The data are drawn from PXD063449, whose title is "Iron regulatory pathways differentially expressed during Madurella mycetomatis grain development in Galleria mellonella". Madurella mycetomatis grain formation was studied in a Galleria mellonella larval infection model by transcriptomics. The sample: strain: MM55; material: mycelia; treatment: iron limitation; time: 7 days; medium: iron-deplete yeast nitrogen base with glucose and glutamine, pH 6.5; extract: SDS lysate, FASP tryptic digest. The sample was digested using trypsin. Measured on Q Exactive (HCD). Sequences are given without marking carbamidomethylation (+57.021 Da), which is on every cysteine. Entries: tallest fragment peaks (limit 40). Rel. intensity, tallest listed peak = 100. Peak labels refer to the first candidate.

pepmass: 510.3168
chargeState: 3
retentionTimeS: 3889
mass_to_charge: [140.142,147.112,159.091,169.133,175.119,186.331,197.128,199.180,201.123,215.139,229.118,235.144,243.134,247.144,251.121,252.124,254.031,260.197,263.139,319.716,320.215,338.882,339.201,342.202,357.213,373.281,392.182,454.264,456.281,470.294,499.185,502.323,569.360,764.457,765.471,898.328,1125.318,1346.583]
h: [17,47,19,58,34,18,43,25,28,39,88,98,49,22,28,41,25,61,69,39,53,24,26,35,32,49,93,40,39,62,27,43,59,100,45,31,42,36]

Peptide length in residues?
It has 13 residues.

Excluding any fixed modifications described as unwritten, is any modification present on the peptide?
Nope.

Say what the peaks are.
147.112  y1 +K
260.197  y2 +L
373.281  y3 +L
502.323  y4 +E
764.457  y6 +YV
229.118  b2 +LD
357.213  b3 +K
470.294  b4 +L
569.360  b5 +V
339.201  b3-H2O
201.123  a2
342.202  int(VEL)
392.182  int(YVE)
456.281  int(DKLV)

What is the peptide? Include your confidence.
LDKLVPVYVELLK
Estimated confidence: 0.99
Other candidates: -